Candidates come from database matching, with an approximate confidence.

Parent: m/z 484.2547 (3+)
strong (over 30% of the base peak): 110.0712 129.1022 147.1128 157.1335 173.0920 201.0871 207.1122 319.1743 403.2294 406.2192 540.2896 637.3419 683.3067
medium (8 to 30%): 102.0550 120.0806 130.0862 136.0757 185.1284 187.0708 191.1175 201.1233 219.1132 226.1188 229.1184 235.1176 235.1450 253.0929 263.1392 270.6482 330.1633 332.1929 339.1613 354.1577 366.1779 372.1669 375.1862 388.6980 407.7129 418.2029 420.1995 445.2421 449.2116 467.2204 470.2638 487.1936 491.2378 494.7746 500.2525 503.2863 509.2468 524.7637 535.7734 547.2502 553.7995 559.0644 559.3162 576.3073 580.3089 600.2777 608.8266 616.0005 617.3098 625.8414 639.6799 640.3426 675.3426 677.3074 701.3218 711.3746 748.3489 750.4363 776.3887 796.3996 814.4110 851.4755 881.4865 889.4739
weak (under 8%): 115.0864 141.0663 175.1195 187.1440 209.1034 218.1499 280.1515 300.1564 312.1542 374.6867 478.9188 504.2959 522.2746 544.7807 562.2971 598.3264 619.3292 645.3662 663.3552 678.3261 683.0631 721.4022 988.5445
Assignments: imm. H 110.0712 | imm. F 120.0806 | y1-H2O 129.1022 | y1-NH3 130.0862 | y1 147.1128 | y2-NH3 201.1233 | a2 207.1122 | internal HA 209.1034 | y2 218.1499 | internal DL 229.1184 | internal PH 235.1176 | internal HD 253.0929 | y5^2 270.6482 | internal DLT-H2O 312.1542 | y6^2 319.1743 | internal DLT 330.1633 | y3 332.1929 | b3-H2O 354.1577 | internal HDL 366.1779 | b3 372.1669 | y4 403.2294 | y11^3 406.2192 | b7^2 407.7129 | internal PHAN 420.1995 | b4 487.1936 | internal PHANA 491.2378 | b9^2 524.7637 | y5 540.2896 | b5 600.2777 | y11^2 608.8266 | b11^2 617.3098 | y6 637.3419 | b6 701.3218 | b7-H2O 796.3996 | b7 814.4110 | y8 851.4755
Best candidate: SFHDLTLPHANAK (almost certain)
Modified residues: none
Mass error: +4.0 ppm
Backbone bonds with an ion: 11 of 12
Species: Akkermansia muciniphila
Measured neutral mass: 1449.742 Da
Order not shown by the fragments: S1-F2
Likely interfering peptide: ALADLDKTIKKNPQGLAHDAAVK (5+, m/z 484.28): b2 185.1284 | y5 503.2863 | y6 640.3426 | y7 711.3746 | y9 881.4865

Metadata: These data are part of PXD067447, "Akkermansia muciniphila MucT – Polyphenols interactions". The sample was obtained from Akkermansia muciniphila ATCC BAA-835. The sample: strain: MucT (ATCC BAA-835); material: cells; medium: basal medium; treatment: vehicle control; time: 12 h. Cleavage enzyme: trypsin. Fragmentation: HCD; instrument: Orbitrap Exploris 480.